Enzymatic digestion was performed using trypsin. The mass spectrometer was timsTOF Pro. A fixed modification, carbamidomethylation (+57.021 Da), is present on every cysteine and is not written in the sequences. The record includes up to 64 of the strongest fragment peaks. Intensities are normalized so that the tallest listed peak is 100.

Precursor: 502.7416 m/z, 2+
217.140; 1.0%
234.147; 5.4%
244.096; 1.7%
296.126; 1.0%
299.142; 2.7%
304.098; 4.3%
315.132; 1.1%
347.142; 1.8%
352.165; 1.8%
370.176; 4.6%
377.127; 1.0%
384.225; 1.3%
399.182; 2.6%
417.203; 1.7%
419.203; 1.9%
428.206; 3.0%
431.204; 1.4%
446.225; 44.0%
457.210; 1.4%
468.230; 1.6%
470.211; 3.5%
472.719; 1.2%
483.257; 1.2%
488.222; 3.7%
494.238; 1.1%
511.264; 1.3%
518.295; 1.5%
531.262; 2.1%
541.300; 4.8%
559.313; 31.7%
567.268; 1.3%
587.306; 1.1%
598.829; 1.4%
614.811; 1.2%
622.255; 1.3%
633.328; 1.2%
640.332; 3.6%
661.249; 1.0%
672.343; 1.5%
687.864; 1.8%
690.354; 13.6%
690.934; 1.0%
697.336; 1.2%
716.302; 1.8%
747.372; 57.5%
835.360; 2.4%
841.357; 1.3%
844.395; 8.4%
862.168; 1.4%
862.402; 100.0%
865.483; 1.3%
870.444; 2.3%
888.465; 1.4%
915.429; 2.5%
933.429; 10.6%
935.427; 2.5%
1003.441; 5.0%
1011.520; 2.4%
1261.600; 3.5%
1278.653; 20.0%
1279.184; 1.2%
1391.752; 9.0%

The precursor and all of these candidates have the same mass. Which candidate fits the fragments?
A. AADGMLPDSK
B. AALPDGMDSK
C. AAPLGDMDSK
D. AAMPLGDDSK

The answer is A. How many b and y ions match? 8 for A, 3 for B, 3 for C and 3 for D.

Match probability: 99%
Annotated peaks:
234.147	y2
446.225	y4
559.313	y5
690.354	y6
747.372	y7
862.402	y8
933.429	y9
315.132	b4
541.300	y5-H2O
672.343	y6-H2O
844.395	y8-H2O
915.429	y9-H2O
494.238	prec-NH3^2
244.096	int(ADG)
304.098	int(DGM)